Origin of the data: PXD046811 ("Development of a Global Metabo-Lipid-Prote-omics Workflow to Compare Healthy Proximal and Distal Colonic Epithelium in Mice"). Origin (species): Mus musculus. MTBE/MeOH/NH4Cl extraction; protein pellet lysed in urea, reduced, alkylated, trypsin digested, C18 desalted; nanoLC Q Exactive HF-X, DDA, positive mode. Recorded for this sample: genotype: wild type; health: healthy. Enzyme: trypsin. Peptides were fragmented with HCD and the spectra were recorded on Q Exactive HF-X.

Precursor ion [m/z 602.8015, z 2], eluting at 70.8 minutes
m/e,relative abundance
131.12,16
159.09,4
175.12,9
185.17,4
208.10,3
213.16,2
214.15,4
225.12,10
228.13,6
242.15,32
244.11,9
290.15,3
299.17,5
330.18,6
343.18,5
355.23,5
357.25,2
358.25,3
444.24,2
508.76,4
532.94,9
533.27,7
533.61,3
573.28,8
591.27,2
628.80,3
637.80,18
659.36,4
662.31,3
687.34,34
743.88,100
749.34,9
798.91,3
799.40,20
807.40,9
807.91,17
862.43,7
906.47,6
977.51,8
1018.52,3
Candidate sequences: {"WGVISASVDDR": "90%"}
Modified residues: none
Calculated mass: 1203.5884 Da
Precursor mass error: +0.0 ppm
Bond coverage: 8 of 10
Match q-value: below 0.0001
Protein match: Glutamate--cysteine ligase catalytic subunit (Gclc, P97494)
Position in protein: 297-307
Protein's organism: Mus musculus
Peak assignments: 159.09 [immonium W], 175.12 [y1], 244.11 [b2], 290.15 [y2], 343.18 [b3], 591.27 [y5], 662.31 [y6], 749.34 [y7], 862.43 [y8], 1018.52 [y10]
Probably co-isolated: GAVAVNEEFLR, 2+, precursor 602.82. Ions: 228.13 [b3], 299.17 [b4], 807.40 [y6], 906.47 [y7], 977.51 [y8]